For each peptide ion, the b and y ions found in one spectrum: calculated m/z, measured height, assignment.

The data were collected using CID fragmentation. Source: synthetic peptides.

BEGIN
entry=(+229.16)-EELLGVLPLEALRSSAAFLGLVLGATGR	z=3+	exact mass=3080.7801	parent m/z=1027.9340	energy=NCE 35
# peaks
m/z = 1297.773, rel_int = 9999, ion = y26++
m/z = 1184.689, rel_int = 8998, ion = y24++
m/z = 1362.295, rel_int = 8700, ion = y27++
m/z = 880.513, rel_int = 8598, ion = y18++
m/z = 983.597, rel_int = 6899, ion = b7
m/z = 870.513, rel_int = 5898, ion = b6
m/z = 1241.231, rel_int = 5097, ion = y25++
m/z = 601.339, rel_int = 4399, ion = b3
m/z = 714.424, rel_int = 4299, ion = b4
m/z = 488.255, rel_int = 4199, ion = b2
m/z = 1050.102, rel_int = 3999, ion = y21++
m/z = 771.445, rel_int = 3798, ion = b5
m/z = 1205.201, rel_int = 3501, ion = b21++
m/z = 1106.644, rel_int = 3200, ion = y22++
m/z = 1254.736, rel_int = 3200, ion = b22++
m/z = 1419.795, rel_int = 3100, ion = y15
m/z = 1148.659, rel_int = 2600, ion = b20++
m/z = 1156.178, rel_int = 2600, ion = y23++
m/z = 843.505, rel_int = 2400, ion = y9
m/z = 1454.341, rel_int = 1899, ion = b27++
m/z = 1174.694, rel_int = 1800, ion = y12
m/z = 1311.278, rel_int = 1700, ion = b23++
m/z = 832.003, rel_int = 1600, ion = b13++
m/z = 1322.777, rel_int = 1600, ion = b10
m/z = 956.589, rel_int = 1500, ion = y10
m/z = 359.213, rel_int = 1400, ion = b1
m/z = 1063.607, rel_int = 1400, ion = b18++
m/z = 1103.657, rel_int = 1400, ion = y11
m/z = 1245.731, rel_int = 1400, ion = y13
m/z = 1332.763, rel_int = 1400, ion = y14
m/z = 990.072, rel_int = 1200, ion = b17++
m/z = 844.994, rel_int = 1000, ion = y17++
m/z = 954.554, rel_int = 1000, ion = b16++
m/z = 1339.788, rel_int = 1000, ion = b24++
m/z = 1375.307, rel_int = 1000, ion = b25++
m/z = 574.331, rel_int = 900, ion = y6
m/z = 919.035, rel_int = 900, ion = b15++
m/z = 1120.149, rel_int = 800, ion = b19++
m/z = 673.399, rel_int = 700, ion = y7
m/z = 461.247, rel_int = 600, ion = y5
m/z = 786.483, rel_int = 500, ion = y8
m/z = 1193.734, rel_int = 500, ion = b9
m/z = 788.452, rel_int = 400, ion = y16++
m/z = 1393.814, rel_int = 400, ion = b11
m/z = 875.519, rel_int = 300, ion = b14++
m/z = 1001.576, rel_int = 300, ion = y20++
m/z = 1425.831, rel_int = 300, ion = b26++
m/z = 1506.898, rel_int = 300, ion = b12
m/z = 1080.650, rel_int = 100, ion = b8
m/z = 1760.018, rel_int = 100, ion = y18
m/z = 1908.100, rel_int = 100, ion = b16
END

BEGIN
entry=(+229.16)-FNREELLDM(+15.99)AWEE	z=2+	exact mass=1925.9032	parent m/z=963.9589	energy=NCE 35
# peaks
m/z = 890.432, rel_int = 9999, ion = b12++
m/z = 623.835, rel_int = 8422, ion = b8++
m/z = 1246.663, rel_int = 6313, ion = b8
m/z = 825.911, rel_int = 5263, ion = b11++
m/z = 905.468, rel_int = 2632, ion = b5
m/z = 1131.636, rel_int = 2632, ion = b7
m/z = 732.871, rel_int = 1578, ion = b10++
m/z = 909.366, rel_int = 1578, ion = y7
m/z = 534.219, rel_int = 1053, ion = y4
m/z = 681.255, rel_int = 1053, ion = y5
m/z = 697.353, rel_int = 1053, ion = b9++
m/z = 776.425, rel_int = 1053, ion = b4
m/z = 796.282, rel_int = 1053, ion = y6
m/z = 1018.552, rel_int = 1053, ion = b6
m/z = 377.239, rel_int = 526, ion = b1
m/z = 491.282, rel_int = 526, ion = b2
m/z = 566.322, rel_int = 526, ion = b7++
m/z = 1436.636, rel_int = 526, ion = y11
m/z = 1464.735, rel_int = 526, ion = b10
END

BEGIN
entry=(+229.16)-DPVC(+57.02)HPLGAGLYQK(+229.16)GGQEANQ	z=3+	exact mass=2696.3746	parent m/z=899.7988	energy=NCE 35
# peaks
m/z = 838.408, rel_int = 9999, ion = b5
m/z = 930.494, rel_int = 6782, ion = y16++
m/z = 1177.100, rel_int = 6429, ion = y20++
m/z = 998.048, rel_int = 5000, ion = b14++
m/z = 617.316, rel_int = 4642, ion = b10++
m/z = 755.390, rel_int = 3749, ion = b12++
m/z = 673.858, rel_int = 3570, ion = b11++
m/z = 999.024, rel_int = 3391, ion = y17++
m/z = 589.258, rel_int = 2857, ion = y5
m/z = 701.349, rel_int = 2857, ion = b4
m/z = 345.197, rel_int = 2678, ion = b1
m/z = 796.915, rel_int = 2678, ion = y13++
m/z = 819.419, rel_int = 2678, ion = b13++
m/z = 1219.139, rel_int = 2500, ion = b19++
m/z = 524.776, rel_int = 2321, ion = b7++
m/z = 553.287, rel_int = 2321, ion = b8++
m/z = 1060.558, rel_int = 2321, ion = y8
m/z = 419.708, rel_int = 1964, ion = b5++
m/z = 1119.099, rel_int = 1964, ion = b17++
m/z = 1183.620, rel_int = 1964, ion = b18++
m/z = 1351.680, rel_int = 1964, ion = y10
m/z = 1055.069, rel_int = 1785, ion = b16++
m/z = 1188.617, rel_int = 1607, ion = y9
m/z = 1276.160, rel_int = 1607, ion = b20++
m/z = 825.426, rel_int = 1429, ion = y14++
m/z = 881.968, rel_int = 1429, ion = y15++
m/z = 1521.786, rel_int = 1429, ion = y12
m/z = 703.301, rel_int = 1250, ion = y7
m/z = 1026.559, rel_int = 1250, ion = b15++
m/z = 1649.844, rel_int = 1250, ion = y14
m/z = 541.318, rel_int = 1071, ion = b3
m/z = 1048.545, rel_int = 892, ion = b7
m/z = 761.397, rel_int = 714, ion = y12++
m/z = 1105.566, rel_int = 714, ion = b8
m/z = 1346.709, rel_int = 714, ion = b11
m/z = 468.234, rel_int = 536, ion = b6++
m/z = 594.812, rel_int = 536, ion = y9++
m/z = 676.344, rel_int = 536, ion = y10++
m/z = 732.886, rel_int = 357, ion = y11++
m/z = 1233.625, rel_int = 357, ion = b10
m/z = 1464.764, rel_int = 357, ion = y11
m/z = 1592.823, rel_int = 357, ion = y13
m/z = 1859.981, rel_int = 357, ion = y16
m/z = 442.250, rel_int = 179, ion = b2
m/z = 461.199, rel_int = 179, ion = y4
m/z = 530.783, rel_int = 179, ion = y8++
m/z = 646.279, rel_int = 179, ion = y6
m/z = 935.461, rel_int = 179, ion = b6
m/z = 1079.039, rel_int = 179, ion = y18++
m/z = 1128.573, rel_int = 179, ion = y19++
m/z = 1509.772, rel_int = 179, ion = b12
END

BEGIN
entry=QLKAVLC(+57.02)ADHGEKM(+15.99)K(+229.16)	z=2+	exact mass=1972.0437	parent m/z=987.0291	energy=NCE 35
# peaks
m/z = 1322.652, rel_int = 9999, ion = b12
m/z = 653.434, rel_int = 3601, ion = b6
m/z = 923.000, rel_int = 3601, ion = y14++
m/z = 1597.782, rel_int = 2600, ion = b14
m/z = 376.276, rel_int = 1999, ion = y1
m/z = 661.830, rel_int = 1400, ion = b12++
m/z = 1433.708, rel_int = 1100, ion = y10
m/z = 651.406, rel_int = 1000, ion = y3
m/z = 1320.624, rel_int = 1000, ion = y9
m/z = 1450.747, rel_int = 1000, ion = b13
m/z = 523.311, rel_int = 600, ion = y2
m/z = 660.816, rel_int = 500, ion = y9++
m/z = 837.470, rel_int = 500, ion = y5
m/z = 766.892, rel_int = 300, ion = y11++
m/z = 866.458, rel_int = 300, ion = y13++
m/z = 717.358, rel_int = 200, ion = y10++
m/z = 799.395, rel_int = 200, ion = b14++
m/z = 540.350, rel_int = 100, ion = b5
m/z = 813.465, rel_int = 100, ion = b7
END

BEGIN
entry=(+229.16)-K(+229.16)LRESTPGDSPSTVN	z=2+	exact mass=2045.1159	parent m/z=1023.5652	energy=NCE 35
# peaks
m/z = 721.922, rel_int = 9999, ion = b9++
m/z = 1442.837, rel_int = 2099, ion = b9
m/z = 957.538, rel_int = 1899, ion = b14++
m/z = 908.004, rel_int = 900, ion = b13++
m/z = 587.428, rel_int = 700, ion = b1
m/z = 856.613, rel_int = 600, ion = b3
m/z = 1173.736, rel_int = 500, ion = b6
m/z = 604.294, rel_int = 400, ion = y6
m/z = 765.438, rel_int = 400, ion = b10++
m/z = 857.480, rel_int = 300, ion = b12++
m/z = 873.395, rel_int = 300, ion = y9
m/z = 985.656, rel_int = 300, ion = b4
m/z = 700.512, rel_int = 200, ion = b2
m/z = 974.443, rel_int = 200, ion = y10
m/z = 1529.869, rel_int = 200, ion = b10
m/z = 664.409, rel_int = 100, ion = b8++
m/z = 813.964, rel_int = 100, ion = b11++
m/z = 1072.688, rel_int = 100, ion = b5
END

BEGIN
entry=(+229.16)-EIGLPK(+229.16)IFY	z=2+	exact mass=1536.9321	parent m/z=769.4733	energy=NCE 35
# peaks
m/z = 678.936, rel_int = 9999, ion = b8++
m/z = 896.544, rel_int = 6000, ion = y5
m/z = 605.402, rel_int = 5600, ion = b7++
m/z = 642.402, rel_int = 4099, ion = b4
m/z = 548.860, rel_int = 3300, ion = b6++
m/z = 1066.650, rel_int = 2800, ion = y7
m/z = 359.213, rel_int = 2600, ion = b1
m/z = 529.318, rel_int = 2600, ion = b3
m/z = 1179.734, rel_int = 1800, ion = y8
m/z = 472.297, rel_int = 1600, ion = b2
m/z = 739.455, rel_int = 1500, ion = b5
m/z = 1009.628, rel_int = 600, ion = y6
m/z = 329.150, rel_int = 400, ion = y2
m/z = 799.492, rel_int = 400, ion = y4
m/z = 442.234, rel_int = 200, ion = y3
m/z = 505.318, rel_int = 200, ion = y6++
m/z = 448.776, rel_int = 100, ion = y5++
m/z = 590.371, rel_int = 100, ion = y8++
m/z = 1096.713, rel_int = 100, ion = b6
m/z = 1209.797, rel_int = 100, ion = b7
END

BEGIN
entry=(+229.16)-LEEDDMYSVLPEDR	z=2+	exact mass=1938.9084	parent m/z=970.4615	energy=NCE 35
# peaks
m/z = 1109.530, rel_int = 9999, ion = y9
m/z = 831.393, rel_int = 9799, ion = b5
m/z = 1424.682, rel_int = 8197, ion = b10
m/z = 1224.557, rel_int = 7201, ion = y10
m/z = 716.366, rel_int = 6801, ion = b4
m/z = 516.241, rel_int = 3501, ion = y4
m/z = 1765.804, rel_int = 3501, ion = b13
m/z = 1311.598, rel_int = 3100, ion = b9
m/z = 472.297, rel_int = 2600, ion = b2
m/z = 1125.497, rel_int = 2500, ion = b7
m/z = 629.325, rel_int = 2300, ion = y5
m/z = 1339.583, rel_int = 2099, ion = y11
m/z = 1468.626, rel_int = 2099, ion = y12
m/z = 1597.669, rel_int = 1999, ion = y13
m/z = 815.426, rel_int = 1899, ion = y7
m/z = 601.339, rel_int = 1500, ion = b3
m/z = 1650.777, rel_int = 1500, ion = b12
m/z = 343.254, rel_int = 1300, ion = b1
m/z = 1212.529, rel_int = 1300, ion = b8
m/z = 290.146, rel_int = 900, ion = y2
m/z = 728.394, rel_int = 900, ion = y6
m/z = 978.489, rel_int = 900, ion = y8
m/z = 612.782, rel_int = 600, ion = y10++
m/z = 734.817, rel_int = 600, ion = y12++
m/z = 489.748, rel_int = 500, ion = y8++
m/z = 670.295, rel_int = 500, ion = y11++
m/z = 799.338, rel_int = 400, ion = y13++
m/z = 419.188, rel_int = 200, ion = y3
END

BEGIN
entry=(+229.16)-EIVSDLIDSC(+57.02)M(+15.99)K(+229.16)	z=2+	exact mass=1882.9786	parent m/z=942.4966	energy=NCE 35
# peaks
m/z = 773.424, rel_int = 9999, ion = b5
m/z = 1114.619, rel_int = 9330, ion = b8
m/z = 770.374, rel_int = 7997, ion = y4
m/z = 706.852, rel_int = 5331, ion = y10++
m/z = 886.508, rel_int = 4665, ion = b6
m/z = 1111.569, rel_int = 4665, ion = y7
m/z = 571.365, rel_int = 3999, ion = b3
m/z = 999.592, rel_int = 3999, ion = b7
m/z = 472.297, rel_int = 3332, ion = b2
m/z = 885.401, rel_int = 3332, ion = y5
m/z = 359.213, rel_int = 2666, ion = b1
m/z = 1313.628, rel_int = 2666, ion = y9
m/z = 376.276, rel_int = 1333, ion = y1
m/z = 658.397, rel_int = 1333, ion = b4
m/z = 998.485, rel_int = 1333, ion = y6
m/z = 1412.696, rel_int = 1333, ion = y10
m/z = 523.311, rel_int = 666, ion = y2
m/z = 1226.596, rel_int = 666, ion = y8
m/z = 1508.717, rel_int = 666, ion = b11
m/z = 1525.780, rel_int = 666, ion = y11
END

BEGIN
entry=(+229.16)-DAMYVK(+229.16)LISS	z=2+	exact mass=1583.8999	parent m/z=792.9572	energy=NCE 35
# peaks
m/z = 696.920, rel_int = 9999, ion = b8++
m/z = 640.378, rel_int = 6401, ion = b7++
m/z = 583.836, rel_int = 3200, ion = b6++
m/z = 740.436, rel_int = 3200, ion = b9++
m/z = 776.508, rel_int = 1300, ion = y5
m/z = 710.338, rel_int = 1200, ion = b4
m/z = 345.197, rel_int = 1100, ion = b1
m/z = 547.275, rel_int = 1000, ion = b3
m/z = 1038.640, rel_int = 900, ion = y7
m/z = 809.406, rel_int = 800, ion = b5
m/z = 875.576, rel_int = 800, ion = y6
m/z = 1240.717, rel_int = 800, ion = y9
m/z = 416.234, rel_int = 700, ion = b2
m/z = 1169.680, rel_int = 500, ion = y8
m/z = 519.823, rel_int = 200, ion = y7++
m/z = 1166.664, rel_int = 100, ion = b6
END